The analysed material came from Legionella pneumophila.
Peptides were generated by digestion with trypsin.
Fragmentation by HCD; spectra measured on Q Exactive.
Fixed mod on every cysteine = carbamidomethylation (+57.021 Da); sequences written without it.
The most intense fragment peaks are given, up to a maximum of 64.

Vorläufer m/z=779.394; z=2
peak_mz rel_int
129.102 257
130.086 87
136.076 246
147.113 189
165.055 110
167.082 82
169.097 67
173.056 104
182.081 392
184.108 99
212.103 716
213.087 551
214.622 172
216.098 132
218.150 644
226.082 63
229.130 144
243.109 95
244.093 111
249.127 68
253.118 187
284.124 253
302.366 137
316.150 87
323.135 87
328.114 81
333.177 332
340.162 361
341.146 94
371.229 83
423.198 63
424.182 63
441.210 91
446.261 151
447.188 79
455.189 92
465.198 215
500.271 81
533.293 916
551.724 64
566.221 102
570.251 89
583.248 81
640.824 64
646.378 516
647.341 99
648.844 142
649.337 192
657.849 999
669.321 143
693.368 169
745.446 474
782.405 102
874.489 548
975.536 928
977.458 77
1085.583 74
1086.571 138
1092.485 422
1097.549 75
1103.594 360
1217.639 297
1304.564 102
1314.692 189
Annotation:
147.113 y1 +K
218.150 y2 +A
333.177 y3 +D
446.261 y4 +L
533.293 y5 +S
646.378 y6 +I
745.446 y7 +V
874.489 y8 +E
975.536 y9 +T
1103.594 y10 +Q
1217.639 y11 +N
1314.692 y12 +P
657.849 y12^2+
693.368 y13^2+ +A
173.056 b2 +GD
244.093 b3 +A
341.146 b4 +P
455.189 b5 +N
583.248 b6 +Q
129.102 y1-H2O
130.086 y1-NH3
316.150 y3-NH3
1085.583 y10-H2O
1086.571 y10-NH3
648.844 y12-H2O^2+
649.337 y12-NH3^2+
226.082 b3-H2O
323.135 b4-H2O
566.221 b6-NH3
216.098 a3
169.097 internal-AP
184.108 internal-PN-CO
212.103 internal-PN
243.109 internal-NQ
284.124 internal-DAP
340.162 internal-PNQ
441.210 internal-PNQT
570.251 internal-PNQTE
669.321 internal-PNQTEV
Candidate: GDAPNQTEVISLDAK, secure, 99%
Modifications: none | Backbone bonds with an ion: 13 of 14 | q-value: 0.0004 | Precursor neutral mass: 1556.773 Da | Stretches of unproven order: G1-D2